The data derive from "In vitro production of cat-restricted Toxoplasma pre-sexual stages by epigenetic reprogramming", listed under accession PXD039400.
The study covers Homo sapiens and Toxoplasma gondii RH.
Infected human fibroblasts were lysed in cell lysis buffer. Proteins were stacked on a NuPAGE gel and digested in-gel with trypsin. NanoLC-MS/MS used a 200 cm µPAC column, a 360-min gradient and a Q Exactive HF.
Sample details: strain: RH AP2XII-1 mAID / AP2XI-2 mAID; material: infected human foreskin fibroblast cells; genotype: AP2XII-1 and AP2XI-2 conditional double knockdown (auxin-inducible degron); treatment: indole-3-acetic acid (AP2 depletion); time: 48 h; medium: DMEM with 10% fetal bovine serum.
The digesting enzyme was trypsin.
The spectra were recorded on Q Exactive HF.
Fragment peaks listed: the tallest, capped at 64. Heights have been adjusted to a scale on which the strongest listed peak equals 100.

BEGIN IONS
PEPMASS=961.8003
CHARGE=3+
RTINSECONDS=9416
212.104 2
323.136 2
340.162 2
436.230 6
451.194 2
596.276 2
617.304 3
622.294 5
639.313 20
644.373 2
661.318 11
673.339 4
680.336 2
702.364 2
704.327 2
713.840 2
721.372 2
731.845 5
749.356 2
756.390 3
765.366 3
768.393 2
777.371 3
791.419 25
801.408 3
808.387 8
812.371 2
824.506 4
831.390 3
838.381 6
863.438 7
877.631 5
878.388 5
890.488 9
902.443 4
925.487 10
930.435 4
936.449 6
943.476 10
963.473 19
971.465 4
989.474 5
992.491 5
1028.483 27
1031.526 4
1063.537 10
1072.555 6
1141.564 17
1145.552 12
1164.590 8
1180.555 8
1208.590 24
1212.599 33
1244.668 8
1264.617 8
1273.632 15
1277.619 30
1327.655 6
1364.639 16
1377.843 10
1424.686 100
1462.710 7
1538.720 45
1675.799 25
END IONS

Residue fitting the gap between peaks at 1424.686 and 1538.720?
Here the gap is 114.034, a match for asparagine (N) with its residue mass of 114.043.

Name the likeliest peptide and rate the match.
1. NPGAQGAGANSLGLHNPDALGYSVADNFR [secure]

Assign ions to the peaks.
  212.104 b2+
  323.136 b4-NH3+
  340.162 b4+
  436.230 y3+
  451.194 b5-NH3+
  596.276 b7+
  622.294 y5+
  673.339 b15++
  704.327 y6-NH3+
  721.372 y6+
  808.387 y7+
  838.381 b10+
  971.465 y8+
  1028.483 y9+
  1141.564 y10+
  1208.590 b14+
  1212.599 y11+
  1327.655 b15-H2O+
  1424.686 y13+
  1538.720 y14+
  1675.799 y15+

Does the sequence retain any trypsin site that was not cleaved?
No missed sites.

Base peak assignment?
The peak at m/z 1424.686 is assigned to y13+, which represents the last 13 residues (PDALGYSVADNFR), charge 1+.